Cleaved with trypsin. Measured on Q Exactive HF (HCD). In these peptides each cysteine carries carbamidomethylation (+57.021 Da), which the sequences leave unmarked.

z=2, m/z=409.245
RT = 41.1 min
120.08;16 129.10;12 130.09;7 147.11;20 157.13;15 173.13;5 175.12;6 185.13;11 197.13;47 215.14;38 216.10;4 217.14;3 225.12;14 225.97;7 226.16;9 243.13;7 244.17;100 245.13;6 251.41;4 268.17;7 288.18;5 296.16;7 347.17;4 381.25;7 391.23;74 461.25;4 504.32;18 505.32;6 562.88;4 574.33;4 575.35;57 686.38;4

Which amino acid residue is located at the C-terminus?
That is lysine (K).

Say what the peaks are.
120.08 imm F, 129.10 y1-18, 130.09 y1-17, 147.11 y1, 157.13 LA-28 internal, 185.13 LA internal, 215.14 a2, 217.14 FP-28 internal, 225.12 b2-18, 226.16 y2-18, 243.13 b2, 244.17 y2, 245.13 FP internal, 288.18 y5(2+), 296.16 b3-18, 391.23 y3, 504.32 y4, 575.35 y5

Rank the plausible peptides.
ELALFPK, 99%